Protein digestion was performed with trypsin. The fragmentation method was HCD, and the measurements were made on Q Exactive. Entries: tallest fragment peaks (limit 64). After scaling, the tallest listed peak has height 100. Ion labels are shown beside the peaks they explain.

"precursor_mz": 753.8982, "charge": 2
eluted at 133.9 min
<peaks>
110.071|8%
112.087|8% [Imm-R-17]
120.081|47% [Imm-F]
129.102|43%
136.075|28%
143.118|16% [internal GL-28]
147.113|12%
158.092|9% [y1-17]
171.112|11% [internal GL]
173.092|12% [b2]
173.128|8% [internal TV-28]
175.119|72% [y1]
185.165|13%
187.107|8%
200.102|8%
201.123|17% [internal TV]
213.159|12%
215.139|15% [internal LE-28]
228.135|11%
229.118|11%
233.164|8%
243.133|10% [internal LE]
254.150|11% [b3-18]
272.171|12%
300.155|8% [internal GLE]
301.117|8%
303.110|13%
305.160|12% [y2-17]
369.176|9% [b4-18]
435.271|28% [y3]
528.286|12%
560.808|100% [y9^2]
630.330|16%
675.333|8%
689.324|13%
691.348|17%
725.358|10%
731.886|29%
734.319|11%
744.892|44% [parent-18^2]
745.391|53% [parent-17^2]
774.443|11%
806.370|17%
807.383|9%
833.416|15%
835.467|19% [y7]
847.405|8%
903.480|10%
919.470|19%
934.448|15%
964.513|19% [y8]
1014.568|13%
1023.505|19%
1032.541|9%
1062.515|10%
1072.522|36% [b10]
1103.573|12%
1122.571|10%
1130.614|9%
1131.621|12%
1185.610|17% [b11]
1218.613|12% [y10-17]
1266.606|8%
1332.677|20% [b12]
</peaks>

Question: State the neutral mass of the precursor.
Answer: 1505.782 Da, where the mass equals 2 times (m/z − 1.00728).

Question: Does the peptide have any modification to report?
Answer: Negative.

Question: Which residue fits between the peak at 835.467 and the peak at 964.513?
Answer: The two peaks differ by 129.046; this matches glutamate (E), residue mass 129.043.

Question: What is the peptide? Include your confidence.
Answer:
1. ATVDRETGLELFR (prob. 0.99)

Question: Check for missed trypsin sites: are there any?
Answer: It contains 1, located after R5.

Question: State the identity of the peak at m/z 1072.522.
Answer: The peak at m/z 1072.522 is the ion b10, which here means the first 10 residues (ATVDRETGLE), charge 1+.